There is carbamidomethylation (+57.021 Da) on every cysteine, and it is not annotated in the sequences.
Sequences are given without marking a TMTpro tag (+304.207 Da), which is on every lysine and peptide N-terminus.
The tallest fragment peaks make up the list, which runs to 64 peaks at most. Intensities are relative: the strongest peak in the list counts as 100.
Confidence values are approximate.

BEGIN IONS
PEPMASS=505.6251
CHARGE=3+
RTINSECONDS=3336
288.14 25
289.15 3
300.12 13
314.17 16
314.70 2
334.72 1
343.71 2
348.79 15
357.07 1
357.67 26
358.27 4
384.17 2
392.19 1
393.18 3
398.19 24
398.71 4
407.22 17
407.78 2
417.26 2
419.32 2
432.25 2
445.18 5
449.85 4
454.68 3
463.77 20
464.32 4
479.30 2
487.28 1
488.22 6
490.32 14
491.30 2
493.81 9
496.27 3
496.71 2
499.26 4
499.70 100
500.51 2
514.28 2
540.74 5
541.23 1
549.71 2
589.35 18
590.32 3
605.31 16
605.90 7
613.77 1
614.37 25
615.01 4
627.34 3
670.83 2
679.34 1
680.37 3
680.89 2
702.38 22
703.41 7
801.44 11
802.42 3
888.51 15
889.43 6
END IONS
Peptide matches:
1. NAHSVLTAELR (99%)
Mods: only the fixed ones | Molecular formula: C59[13C]7H112N18[15N]2O20 | Theoretical neutral mass: 1513.8537 Da | Precursor error: -0.2 ppm | Cleavages seen: 9 of 10 | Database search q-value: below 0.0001 | Protein match: Dienelactone hydrolase family protein (KY5_6359, A0A291QIM3) | Protein positions: 234-244 | Protein's organism: Streptomyces formicae | Observed mass: 1513.853 Da
Peaks accounted for: p-H2O+++ 499.70, b4++ 357.67, b9++ 614.37, y2 288.14, b5-H2O++ 398.19, y6 702.38, b6++ 463.77, y5 589.35, b5++ 407.22, b3++ 314.17, b9-H2O++ 605.31, y8 888.51, b2 490.32, y7 801.44, y6 M+1 703.41, y8 M+1 889.43, y4 488.22, y7 M+1 802.42, b3 627.34, y5 M+1 590.32, b8++ 549.71, b10++ 670.83, b2 M+1 491.30

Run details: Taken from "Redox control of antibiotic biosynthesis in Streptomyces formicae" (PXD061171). Derived from Streptomyces formicae. The sample: material: whole-cell biomass; medium: SFM agar; time: 5 days growth. Protein digestion was performed with trypsin. Instrument: Orbitrap Eclipse, CID. Fragment m/z values are accurate only to about 0.5.